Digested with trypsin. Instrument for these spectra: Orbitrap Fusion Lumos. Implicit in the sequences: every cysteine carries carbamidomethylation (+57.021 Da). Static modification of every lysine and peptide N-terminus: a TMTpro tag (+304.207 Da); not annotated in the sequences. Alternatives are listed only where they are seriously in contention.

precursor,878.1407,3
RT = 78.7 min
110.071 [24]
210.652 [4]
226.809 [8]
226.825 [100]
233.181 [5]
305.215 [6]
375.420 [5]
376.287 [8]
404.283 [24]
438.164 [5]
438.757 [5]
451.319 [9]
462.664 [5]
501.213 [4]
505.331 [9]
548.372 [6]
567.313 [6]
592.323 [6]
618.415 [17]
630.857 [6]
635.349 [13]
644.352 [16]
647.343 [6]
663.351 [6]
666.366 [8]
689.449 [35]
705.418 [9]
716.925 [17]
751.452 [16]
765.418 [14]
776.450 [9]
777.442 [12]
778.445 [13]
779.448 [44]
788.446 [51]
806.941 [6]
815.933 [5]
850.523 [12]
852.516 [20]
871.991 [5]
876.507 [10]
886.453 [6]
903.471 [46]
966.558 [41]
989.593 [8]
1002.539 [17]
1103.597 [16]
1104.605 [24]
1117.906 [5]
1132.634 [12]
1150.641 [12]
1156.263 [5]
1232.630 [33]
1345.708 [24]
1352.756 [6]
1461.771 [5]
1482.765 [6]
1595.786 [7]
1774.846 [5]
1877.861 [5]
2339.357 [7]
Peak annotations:
788.45 → y8+
903.47 → y9+
1002.54 → y10+
1103.60 → y11+
1232.63 → y12+
1345.71 → y13+
1482.77 → y14+
404.28 → b1+
505.33 → b2+
618.42 → b3+
689.45 → b4+
852.52 → b5+
966.56 → b6+
1150.64 → b8+
644.35 → b9++
765.42 → b11++
815.93 → b12++
886.45 → y9-NH3+
1132.63 → b8-H2O+
635.35 → b9-H2O++
806.94 → b12-H2O++
376.29 → a1+
110.07 → H immonium
305.22 → tag ion
Peptide: VTLAYNPSHLETVN[+0.9840]AVALGMAR
Chance of being right: 99%
Mods: deamidation on N14
Molecular formula: C110[13C]7H191N29[15N]2O35S
Monoisotopic mass: 2631.4015 Da
Mass error: -0.5 ppm
Protein: oxoglutarate dehydrogenase (succinyl-transferring) (sucA, Q6MJP2)
Position in protein: 278-299
Measured neutral mass: 2631.400 Da
Residues the ladder does not order: P7-S8, A15-R22